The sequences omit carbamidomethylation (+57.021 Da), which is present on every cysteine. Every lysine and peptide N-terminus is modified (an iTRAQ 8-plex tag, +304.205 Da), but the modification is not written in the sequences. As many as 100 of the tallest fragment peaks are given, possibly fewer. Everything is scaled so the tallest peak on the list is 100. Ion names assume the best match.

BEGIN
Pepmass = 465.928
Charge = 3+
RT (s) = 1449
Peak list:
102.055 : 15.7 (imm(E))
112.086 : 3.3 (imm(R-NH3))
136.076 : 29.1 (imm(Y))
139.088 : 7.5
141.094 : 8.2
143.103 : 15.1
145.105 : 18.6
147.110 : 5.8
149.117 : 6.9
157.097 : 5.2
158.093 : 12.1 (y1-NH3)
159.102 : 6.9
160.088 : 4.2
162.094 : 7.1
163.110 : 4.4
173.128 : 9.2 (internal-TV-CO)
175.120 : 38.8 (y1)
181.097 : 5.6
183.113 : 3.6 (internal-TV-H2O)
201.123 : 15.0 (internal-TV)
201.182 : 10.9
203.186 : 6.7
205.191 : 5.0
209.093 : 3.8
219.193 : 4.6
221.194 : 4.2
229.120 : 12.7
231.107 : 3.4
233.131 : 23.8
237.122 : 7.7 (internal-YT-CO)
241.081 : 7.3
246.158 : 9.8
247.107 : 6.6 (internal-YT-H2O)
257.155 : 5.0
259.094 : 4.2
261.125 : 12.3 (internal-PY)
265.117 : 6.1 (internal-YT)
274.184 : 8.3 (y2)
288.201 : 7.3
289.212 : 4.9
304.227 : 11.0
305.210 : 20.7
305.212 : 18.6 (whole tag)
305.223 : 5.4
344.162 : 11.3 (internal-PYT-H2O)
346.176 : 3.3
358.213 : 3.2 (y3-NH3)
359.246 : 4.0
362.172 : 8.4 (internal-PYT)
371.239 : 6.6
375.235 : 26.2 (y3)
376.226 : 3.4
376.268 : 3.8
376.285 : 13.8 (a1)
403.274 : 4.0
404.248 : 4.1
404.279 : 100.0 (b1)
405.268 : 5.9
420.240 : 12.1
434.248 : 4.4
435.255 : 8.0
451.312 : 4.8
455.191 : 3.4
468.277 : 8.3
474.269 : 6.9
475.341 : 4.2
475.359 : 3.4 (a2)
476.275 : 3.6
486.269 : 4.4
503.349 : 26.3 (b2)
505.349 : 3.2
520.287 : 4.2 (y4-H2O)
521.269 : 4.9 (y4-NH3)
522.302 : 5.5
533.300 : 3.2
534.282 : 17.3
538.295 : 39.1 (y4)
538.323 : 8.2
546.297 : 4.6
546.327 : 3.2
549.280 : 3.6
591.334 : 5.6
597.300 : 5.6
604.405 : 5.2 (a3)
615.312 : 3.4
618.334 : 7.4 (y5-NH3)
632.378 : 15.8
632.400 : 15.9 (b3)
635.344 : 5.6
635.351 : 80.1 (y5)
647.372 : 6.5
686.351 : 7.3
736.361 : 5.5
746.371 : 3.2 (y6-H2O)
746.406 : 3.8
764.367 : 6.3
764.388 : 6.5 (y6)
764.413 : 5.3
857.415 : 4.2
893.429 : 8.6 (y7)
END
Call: VVEEPYTVR
Conf.: 99%
Modified residues: only the fixed ones
Molecular formula: C56[13C]7H102N15[15N]O19
Cleavages seen: 8 of 8
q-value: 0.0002
From protein: Clustered mitochondria protein homolog (CLUH, A0ABI8AGX8)
Organism: Felis catus
Precursor neutral mass: 1394.762 Da
Order not shown by the fragments: none

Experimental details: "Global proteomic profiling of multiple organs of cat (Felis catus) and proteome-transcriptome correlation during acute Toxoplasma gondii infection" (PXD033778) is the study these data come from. Taxonomy: Felis catus. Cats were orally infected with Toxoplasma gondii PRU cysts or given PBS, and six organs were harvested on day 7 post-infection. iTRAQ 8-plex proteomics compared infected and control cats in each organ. Recorded for this sample: time: 7 days post-infection. For digestion, trypsin was used. Mass spectrometer used: TripleTOF 5600.